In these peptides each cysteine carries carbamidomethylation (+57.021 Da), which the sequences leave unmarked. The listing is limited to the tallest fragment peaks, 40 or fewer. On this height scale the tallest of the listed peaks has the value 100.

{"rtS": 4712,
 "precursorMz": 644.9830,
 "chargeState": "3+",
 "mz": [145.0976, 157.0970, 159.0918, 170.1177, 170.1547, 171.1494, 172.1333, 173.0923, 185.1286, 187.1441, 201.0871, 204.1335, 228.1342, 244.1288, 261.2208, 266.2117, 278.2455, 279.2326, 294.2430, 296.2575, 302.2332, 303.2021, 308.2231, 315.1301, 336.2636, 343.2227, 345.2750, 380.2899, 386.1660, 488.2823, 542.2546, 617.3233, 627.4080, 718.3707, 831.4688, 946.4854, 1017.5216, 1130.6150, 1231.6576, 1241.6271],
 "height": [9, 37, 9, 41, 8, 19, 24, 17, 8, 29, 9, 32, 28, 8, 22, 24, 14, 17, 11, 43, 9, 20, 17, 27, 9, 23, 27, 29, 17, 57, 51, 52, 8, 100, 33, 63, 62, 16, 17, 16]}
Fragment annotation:
m/z 204.1335: y2 +GK
m/z 303.2021: y3 +V
m/z 488.2823: y5 +GQ
m/z 617.3233: y6 +E
m/z 718.3707: y7 +T
m/z 831.4688: y8 +L
m/z 946.4854: y9 +D
m/z 1017.5216: y10 +A
m/z 1130.6150: y11 +L
m/z 1231.6576: y12 +T
m/z 157.0970: b1 +[+43.0058]-L
m/z 228.1342: b2 +A
m/z 542.2546: b5 +ENA
m/z 173.0923: internal AE-CO
m/z 185.1286: internal LA
m/z 201.0871: internal AE
m/z 315.1301: internal AEN
m/z 386.1660: internal AENA
Sequence: [+43.0058]-LAENACTLADLTEGQVGK
Estimated confidence: 0.99
Modified residues: carbamylation on the N-terminus
Chemical formula: C79H133N23O31S
Error: +0.7 ppm
Bond coverage: 13 of 17
Protein: DNA-directed RNA polymerase III subunit RPC4 (POLR3D, P05423)
Protein's organism: Homo sapiens

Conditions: This sample is of Homo sapiens origin. Sample details: strain: U2OS; treatment: hydroxyurea; time: 24 h; extract: His10-SUMO-2 conjugate purification (denaturing). Protein digestion was performed with trypsin. Fragmentation = HCD.